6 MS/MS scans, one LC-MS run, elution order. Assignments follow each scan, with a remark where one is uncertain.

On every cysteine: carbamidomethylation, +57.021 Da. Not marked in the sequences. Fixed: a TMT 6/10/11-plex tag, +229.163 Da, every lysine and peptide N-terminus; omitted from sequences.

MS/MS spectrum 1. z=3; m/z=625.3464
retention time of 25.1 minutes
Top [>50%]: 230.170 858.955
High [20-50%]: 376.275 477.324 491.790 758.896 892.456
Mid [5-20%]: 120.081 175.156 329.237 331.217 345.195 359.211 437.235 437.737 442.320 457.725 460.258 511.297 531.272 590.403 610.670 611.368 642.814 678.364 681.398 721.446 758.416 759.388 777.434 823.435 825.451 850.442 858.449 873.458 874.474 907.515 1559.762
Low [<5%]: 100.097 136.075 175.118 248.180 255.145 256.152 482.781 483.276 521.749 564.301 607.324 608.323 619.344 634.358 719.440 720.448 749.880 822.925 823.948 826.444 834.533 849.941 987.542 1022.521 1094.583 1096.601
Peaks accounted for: 376.275 [y1], 477.324 [y2], 590.403 [y3], 491.790 [y6^2+], 634.358 [y9^2+], 758.416 [y11^2+], 359.211 [b1], 460.258 [b2], 607.324 [b3], 678.364 [b4], 777.434 [b5], 892.456 [b6], 482.781 [y6-H2O^2+], 483.276 [y6-NH3^2+], 331.217 [a1], 619.344 [prec-H2O^3+], 120.081 [imm F], 230.170 [cleaved tag]
Sequence: ETFAVDQIEITK + a sodium ion in place of a proton (+21.982 Da) (site open), 90%

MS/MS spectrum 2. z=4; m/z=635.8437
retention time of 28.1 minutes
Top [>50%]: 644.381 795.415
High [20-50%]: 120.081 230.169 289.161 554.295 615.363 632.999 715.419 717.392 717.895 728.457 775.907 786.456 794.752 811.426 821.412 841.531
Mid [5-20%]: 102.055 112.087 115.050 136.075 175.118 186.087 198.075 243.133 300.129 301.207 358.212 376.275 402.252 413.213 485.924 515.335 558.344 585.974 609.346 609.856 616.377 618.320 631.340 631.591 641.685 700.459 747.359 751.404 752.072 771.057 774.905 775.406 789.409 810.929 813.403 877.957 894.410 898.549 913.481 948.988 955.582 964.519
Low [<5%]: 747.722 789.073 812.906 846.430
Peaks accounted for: 175.118 [y1], 289.161 [y3], 618.320 [y6], 747.359 [y7], 609.346 [y9^2+], 717.392 [y11^2+], 821.412 [y13^2+], 877.957 [y14^2+], 913.481 [y15^2+], 948.988 [y16^2+], 632.999 [y16^3+], 301.207 [b1], 402.252 [b2], 515.335 [b3], 644.381 [b4], 715.419 [b5], 786.456 [b6], 812.906 [y13-NH3^2+], 631.340 [prec-H2O^4+], 631.591 [prec-NH3^4+], 102.055 [imm E], 112.087 [imm R-NH3], 230.169 [cleaved tag], 717.895 [y11^2+ isotope], 813.403 [y13-NH3^2+ isotope]
Sequence: ATLEAALADSELKESLEGGR plus a sodium ion in place of a proton (+21.982 Da), site not determined, 90%

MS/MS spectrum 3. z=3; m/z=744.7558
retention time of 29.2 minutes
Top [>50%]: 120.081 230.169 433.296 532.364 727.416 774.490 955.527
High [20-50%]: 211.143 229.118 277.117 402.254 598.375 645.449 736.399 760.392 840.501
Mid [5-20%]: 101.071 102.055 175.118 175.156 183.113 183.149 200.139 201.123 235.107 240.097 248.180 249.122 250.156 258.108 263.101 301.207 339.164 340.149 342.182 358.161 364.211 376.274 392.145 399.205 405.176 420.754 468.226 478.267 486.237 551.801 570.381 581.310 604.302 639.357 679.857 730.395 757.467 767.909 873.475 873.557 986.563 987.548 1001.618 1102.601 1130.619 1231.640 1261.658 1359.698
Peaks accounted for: nothing assigned
Sequence: unidentified

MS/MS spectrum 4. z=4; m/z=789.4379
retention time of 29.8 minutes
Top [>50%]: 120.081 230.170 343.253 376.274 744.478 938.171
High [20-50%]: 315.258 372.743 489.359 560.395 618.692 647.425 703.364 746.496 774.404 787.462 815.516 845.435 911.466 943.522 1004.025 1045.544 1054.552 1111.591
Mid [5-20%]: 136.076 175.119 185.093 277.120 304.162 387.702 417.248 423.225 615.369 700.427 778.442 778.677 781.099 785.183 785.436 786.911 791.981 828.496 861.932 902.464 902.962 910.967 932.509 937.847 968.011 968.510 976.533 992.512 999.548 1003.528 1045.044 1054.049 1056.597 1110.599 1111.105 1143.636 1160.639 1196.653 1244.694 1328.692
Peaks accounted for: nothing assigned
Sequence: unknown

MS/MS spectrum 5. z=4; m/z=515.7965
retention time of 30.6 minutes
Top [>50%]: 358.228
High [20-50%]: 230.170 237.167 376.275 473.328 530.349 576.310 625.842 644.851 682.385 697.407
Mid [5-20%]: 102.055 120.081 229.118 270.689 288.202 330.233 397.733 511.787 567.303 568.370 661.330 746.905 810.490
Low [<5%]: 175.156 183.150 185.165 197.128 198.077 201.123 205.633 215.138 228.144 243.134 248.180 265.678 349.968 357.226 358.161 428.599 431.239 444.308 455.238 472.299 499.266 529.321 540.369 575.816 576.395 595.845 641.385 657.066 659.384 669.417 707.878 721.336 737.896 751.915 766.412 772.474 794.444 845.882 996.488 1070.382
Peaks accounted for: 376.275 [y1], 473.328 [y2], 237.167 [y2^2+], 530.349 [y3], 265.678 [y3^2+], 772.474 [y5], 511.787 [y7^2+], 576.310 [y8^2+], 625.842 [y9^2+], 682.385 [y10^2+], 746.905 [y11^2+], 358.228 [b1], 568.370 [b3], 697.407 [b4], 810.490 [b5], 641.385 [y4-H2O], 567.303 [y8-H2O^2+], 737.896 [y11-H2O^2+], 794.444 [y12-H2O^2+], 330.233 [a1], 540.369 [a3], 669.417 [a4], 201.123 [VE-CO internal], 215.138 [LE-CO internal], 229.118 [VE internal], 243.134 [LE internal], 102.055 [imm E], 230.170 [cleaved tag]
Sequence: QPLEIVELDLEGPK and a sodium ion in place of a proton (+21.982 Da), position not fixed by the fragments, 90%

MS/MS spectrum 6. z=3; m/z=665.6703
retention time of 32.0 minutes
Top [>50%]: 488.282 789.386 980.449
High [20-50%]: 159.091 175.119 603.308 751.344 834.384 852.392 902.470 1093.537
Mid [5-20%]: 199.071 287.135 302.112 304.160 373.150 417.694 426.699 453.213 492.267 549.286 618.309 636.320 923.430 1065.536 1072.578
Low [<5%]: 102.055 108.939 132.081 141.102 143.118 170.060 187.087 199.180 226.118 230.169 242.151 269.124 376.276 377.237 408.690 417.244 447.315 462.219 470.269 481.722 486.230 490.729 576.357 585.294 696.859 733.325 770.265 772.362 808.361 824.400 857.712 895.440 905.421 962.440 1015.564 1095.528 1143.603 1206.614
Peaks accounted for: 175.119 [y1], 304.160 [y2], 417.244 [y3], 488.282 [y4], 603.308 [y5], 789.386 [y6], 902.470 [y7], 1015.564 [y8], 1072.578 [y9], 1143.603 [y10], 377.237 [b1], 492.267 [b2], 549.286 [b3], 636.320 [b4], 751.344 [b5], 852.392 [b6], 923.430 [b7], 980.449 [b8], 1093.537 [b9], 1206.614 [b10], 287.135 [y2-NH3], 470.269 [y4-H2O], 585.294 [y5-H2O], 772.362 [y6-NH3], 618.309 [b4-H2O], 834.384 [b6-H2O], 905.421 [b7-H2O], 962.440 [b8-H2O], 824.400 [a6], 895.440 [a7], 1065.536 [a9], 242.151 [AGL internal], 302.112 [WD internal], 373.150 [WDA internal], 486.230 [IWDA internal], 102.055 [imm E], 159.091 [imm W], 230.169 [cleaved tag]
Sequence: FN[+0.9840]GSDTAGLIWDAIER, 99%

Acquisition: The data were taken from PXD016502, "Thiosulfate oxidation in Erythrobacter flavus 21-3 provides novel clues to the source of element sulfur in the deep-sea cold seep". Species: Qipengyuania flava. Cells lysed in 8 M urea with sonication, reduced, alkylated and digested with trypsin; TMT labelled; high-pH reversed-phase fractionation into 18 fractions; nanoLC-MS/MS on a Q Exactive Plus with an EASY-nLC 1000. The peptides result from digestion with trypsin. Instrument used: Q Exactive Plus. Fragmentation used: HCD.